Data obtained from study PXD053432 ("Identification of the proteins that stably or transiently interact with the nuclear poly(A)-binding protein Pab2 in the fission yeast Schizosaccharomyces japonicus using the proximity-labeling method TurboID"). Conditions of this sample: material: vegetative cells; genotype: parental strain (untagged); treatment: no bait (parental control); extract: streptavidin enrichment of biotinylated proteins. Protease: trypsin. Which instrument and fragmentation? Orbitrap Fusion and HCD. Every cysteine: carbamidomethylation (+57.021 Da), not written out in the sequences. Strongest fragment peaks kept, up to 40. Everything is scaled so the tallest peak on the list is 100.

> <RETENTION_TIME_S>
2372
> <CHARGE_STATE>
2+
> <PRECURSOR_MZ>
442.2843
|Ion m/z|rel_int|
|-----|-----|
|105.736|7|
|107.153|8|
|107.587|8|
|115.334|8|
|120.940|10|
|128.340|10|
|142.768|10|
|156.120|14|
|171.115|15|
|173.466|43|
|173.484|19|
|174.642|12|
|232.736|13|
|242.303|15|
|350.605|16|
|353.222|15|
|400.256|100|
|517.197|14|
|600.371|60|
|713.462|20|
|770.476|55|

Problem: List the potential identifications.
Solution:
* LGISIPVGK | 99%

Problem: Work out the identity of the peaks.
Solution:
y4 400.26
y6 600.37
y8 770.48
y7 713.46
b4-H2O 353.22
b2 171.12